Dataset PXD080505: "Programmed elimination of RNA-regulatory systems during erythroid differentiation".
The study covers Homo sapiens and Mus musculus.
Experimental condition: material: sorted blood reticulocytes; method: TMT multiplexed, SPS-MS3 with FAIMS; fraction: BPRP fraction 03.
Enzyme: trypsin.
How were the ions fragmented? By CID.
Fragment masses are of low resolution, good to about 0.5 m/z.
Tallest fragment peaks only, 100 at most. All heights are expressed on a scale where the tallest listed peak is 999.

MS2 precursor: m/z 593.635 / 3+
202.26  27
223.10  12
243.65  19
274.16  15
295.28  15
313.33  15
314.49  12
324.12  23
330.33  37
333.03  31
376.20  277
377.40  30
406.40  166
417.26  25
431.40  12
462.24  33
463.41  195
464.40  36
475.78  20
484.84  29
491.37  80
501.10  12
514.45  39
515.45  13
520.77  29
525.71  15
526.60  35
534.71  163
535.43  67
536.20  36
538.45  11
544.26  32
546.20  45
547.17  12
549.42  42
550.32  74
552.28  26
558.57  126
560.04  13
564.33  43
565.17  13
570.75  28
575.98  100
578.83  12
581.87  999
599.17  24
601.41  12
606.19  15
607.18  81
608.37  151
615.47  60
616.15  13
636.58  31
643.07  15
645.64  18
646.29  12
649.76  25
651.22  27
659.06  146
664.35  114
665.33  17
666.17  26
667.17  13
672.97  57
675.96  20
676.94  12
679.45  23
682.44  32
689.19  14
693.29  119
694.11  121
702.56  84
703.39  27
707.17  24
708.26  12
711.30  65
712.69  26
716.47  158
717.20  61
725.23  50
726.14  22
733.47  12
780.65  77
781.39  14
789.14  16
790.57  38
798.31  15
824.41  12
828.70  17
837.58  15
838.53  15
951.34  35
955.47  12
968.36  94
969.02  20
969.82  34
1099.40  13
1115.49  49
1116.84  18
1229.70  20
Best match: NSQSFFSGLFGGSSK(tmt)
Confidence in the match: 0.99
Mods: a TMT 6/10/11-plex tag on K15; Chemical formula: C77[13C]4H120N19[15N]O25; Monoisotopic mass: 1777.8838 Da; Matched intensity: 48%; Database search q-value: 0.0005; Neutral mass: 1777.883 Da; Order taken from the database: N1-S4, G8-L9
Peak labels: 376.20 y1 | 463.41 y2 | 406.40 y6++ | 534.71 y9++ | 716.47 y12-H2O++ | 608.37 y10++ | 659.06 b13++ | 558.57 b10++ | 694.11 b6-NH3 or b14-NH3++ | 693.29 b6-H2O or b14-H2O++ | 664.35 y5 | 968.36 b9 | 702.56 b14++ | 607.18 y4 | 491.37 y8++ | 550.32 y3 | 711.30 b6 | 615.47 b12++ | 1115.49 b10 | 546.20 b5-H2O | 564.33 b5 | 464.40 y2 iso1 | 377.40 y1 iso1 | 484.84 b9++ | 417.26 b4 | 1229.70 b12 | 665.33 y5 iso1 | 565.17 b5 iso1 | 547.17 b5-H2O iso1